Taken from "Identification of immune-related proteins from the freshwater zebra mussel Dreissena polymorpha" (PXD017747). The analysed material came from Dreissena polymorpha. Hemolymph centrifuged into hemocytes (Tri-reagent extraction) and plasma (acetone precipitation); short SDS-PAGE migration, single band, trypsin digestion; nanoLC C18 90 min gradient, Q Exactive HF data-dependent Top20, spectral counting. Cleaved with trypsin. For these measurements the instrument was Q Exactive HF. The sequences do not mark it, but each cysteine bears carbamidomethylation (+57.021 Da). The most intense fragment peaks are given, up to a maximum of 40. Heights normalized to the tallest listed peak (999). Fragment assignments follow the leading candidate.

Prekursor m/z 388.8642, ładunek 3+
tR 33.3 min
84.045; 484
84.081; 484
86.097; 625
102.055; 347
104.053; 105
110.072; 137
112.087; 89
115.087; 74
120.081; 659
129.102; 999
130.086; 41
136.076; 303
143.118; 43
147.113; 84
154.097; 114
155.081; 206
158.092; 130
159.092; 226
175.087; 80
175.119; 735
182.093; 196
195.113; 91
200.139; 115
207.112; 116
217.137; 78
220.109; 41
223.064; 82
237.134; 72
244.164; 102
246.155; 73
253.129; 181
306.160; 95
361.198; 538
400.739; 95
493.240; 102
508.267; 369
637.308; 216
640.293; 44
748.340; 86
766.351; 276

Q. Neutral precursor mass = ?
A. 1163.571 Da [(m/z − 1.00728) × 3].

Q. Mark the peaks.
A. {"84.045": "immonium E-H2O", "84.081": "immonium K-NH3", "102.055": "immonium E", "112.087": "immonium R-NH3", "120.081": "immonium F", "158.092": "y1-NH3", "159.092": "immonium W", "175.119": "y1", "182.093": "b2-H2O", "200.139": "int AK", "253.129": "b3-H2O", "361.198": "y2", "508.267": "y3", "637.308": "y4", "640.293": "b6-NH3", "748.340": "y5-H2O", "766.351": "y5"}

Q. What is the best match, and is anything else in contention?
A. QAAKEEFWR
Confidence: confident

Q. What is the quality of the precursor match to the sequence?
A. The deviation from the calculated m/z of 388.8647 is -1.4 ppm.